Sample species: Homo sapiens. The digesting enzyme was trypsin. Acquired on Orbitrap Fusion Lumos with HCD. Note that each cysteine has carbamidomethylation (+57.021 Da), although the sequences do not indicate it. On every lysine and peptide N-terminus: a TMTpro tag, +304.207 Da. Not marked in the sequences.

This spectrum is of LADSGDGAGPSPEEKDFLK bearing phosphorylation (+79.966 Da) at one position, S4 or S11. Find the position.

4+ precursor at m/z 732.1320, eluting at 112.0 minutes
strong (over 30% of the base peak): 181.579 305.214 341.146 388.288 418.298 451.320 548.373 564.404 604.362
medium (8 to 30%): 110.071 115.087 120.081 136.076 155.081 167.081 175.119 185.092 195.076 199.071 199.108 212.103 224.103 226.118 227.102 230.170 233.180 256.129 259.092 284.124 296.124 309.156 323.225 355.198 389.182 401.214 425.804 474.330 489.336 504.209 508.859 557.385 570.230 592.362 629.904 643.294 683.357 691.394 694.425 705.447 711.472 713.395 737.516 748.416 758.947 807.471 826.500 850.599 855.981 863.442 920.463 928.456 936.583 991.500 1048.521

What is seen for b7 at 920.463, b8 at 991.500 and b9 at 1048.521 fits S11 and does not fit S4. LADSGDGAGPS(ph)PEEKDFLK, modified at S11.

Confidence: 99%
Peaks accounted for:
  120.081 Imm-F
  226.118 int(AGP)
  305.214 cleaved tag
  418.298 b1
  451.320 y1
  489.336 b2
  564.404 y2
  604.362 b3
  629.904 y5++
  691.394 b4
  694.425 y6++
  711.472 y3
  748.416 b5
  758.947 y7++
  807.471 y8++
  826.500 y4
  863.442 b6
  920.463 b7
  991.500 b8
  1048.521 b9